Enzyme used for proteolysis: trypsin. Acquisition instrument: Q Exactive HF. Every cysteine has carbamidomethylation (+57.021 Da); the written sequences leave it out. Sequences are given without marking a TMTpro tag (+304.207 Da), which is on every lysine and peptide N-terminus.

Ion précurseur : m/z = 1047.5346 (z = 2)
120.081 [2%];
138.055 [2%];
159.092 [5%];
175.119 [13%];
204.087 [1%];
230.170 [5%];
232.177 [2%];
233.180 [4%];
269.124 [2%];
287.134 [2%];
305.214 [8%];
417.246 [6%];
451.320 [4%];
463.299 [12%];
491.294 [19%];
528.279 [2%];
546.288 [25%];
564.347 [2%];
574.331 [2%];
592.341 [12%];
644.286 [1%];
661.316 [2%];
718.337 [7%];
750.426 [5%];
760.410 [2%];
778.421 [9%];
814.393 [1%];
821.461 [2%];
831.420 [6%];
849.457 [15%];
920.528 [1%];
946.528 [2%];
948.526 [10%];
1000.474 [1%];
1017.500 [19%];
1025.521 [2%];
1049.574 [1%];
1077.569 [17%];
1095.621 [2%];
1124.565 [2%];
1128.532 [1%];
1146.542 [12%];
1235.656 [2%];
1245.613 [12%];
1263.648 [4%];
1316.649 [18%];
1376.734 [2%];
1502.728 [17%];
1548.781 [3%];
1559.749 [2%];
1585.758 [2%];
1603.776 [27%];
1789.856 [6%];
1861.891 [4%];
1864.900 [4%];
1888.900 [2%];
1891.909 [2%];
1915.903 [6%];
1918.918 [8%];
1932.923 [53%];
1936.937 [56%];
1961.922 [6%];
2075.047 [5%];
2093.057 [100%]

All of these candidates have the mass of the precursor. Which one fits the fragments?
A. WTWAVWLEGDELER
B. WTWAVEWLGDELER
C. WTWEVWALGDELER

(B)
The number of matched b and y ions is 17 for A, 21 for B and 15 for C.

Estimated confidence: 99%
Fragment matches: y1 175.119; y3 417.246; y4 546.288; y5 661.316; y6 718.337; y7 831.420; y8 1017.500; y9 1146.542; y10 1245.613; y11 1316.649; y12 1502.728; y13 1603.776; b1 491.294; b2 592.341; b3 778.421; b4 849.457; b5 948.526; b6 1077.569; b7 1263.648; b8 1376.734; b10 1548.781; y2-NH3 287.134; y4-H2O 528.279; y5-NH3 644.286; y7-NH3 814.393; y8-NH3 1000.474; y9-H2O 1128.532; y13-H2O 1585.758; b2-H2O 574.331; b3-H2O 760.410; a1 463.299; a2 564.347; a3 750.426; a4 821.461; a5 920.528; a6 1049.574; a7 1235.656; imm W 159.092; whole tag 305.214